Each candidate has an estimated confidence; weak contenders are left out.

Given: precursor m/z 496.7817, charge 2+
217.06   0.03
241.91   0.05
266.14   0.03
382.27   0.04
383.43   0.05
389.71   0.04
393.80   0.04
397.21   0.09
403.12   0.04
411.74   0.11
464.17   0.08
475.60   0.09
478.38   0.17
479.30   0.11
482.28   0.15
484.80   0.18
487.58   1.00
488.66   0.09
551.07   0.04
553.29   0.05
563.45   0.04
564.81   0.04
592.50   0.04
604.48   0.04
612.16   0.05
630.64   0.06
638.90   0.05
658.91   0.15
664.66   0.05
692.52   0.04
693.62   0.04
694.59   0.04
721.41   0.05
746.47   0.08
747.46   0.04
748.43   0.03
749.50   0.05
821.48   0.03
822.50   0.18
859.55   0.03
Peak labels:
y2 +DK[+4.0251] 266.14
y4 +VL 478.38
y5 +N 592.50
y6 +E 721.41
y7 +T 822.50
y7^2+ 411.74
precursor-H2O^2+ 487.58
Putative IDs:
* GITENVLDK[+4.0251], probability 99%
Molecular formula: C42H69[2H]4N11O16
Error: +0.1 ppm
Matched intensity: 43%
Taxon: Homo sapiens
Residues the ladder does not order: G1-I2, V6-L7, D8-K9

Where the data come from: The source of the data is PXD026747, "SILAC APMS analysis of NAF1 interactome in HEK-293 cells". The sample was sourced from Homo sapiens. Experimental condition: strain: Flp-In T-REx 293; material: cells; time: 3 h induction. Enzymatic digestion was performed using trypsin. Measured on LTQ Orbitrap Elite. Expect fragment mass errors of up to 0.5 m/z.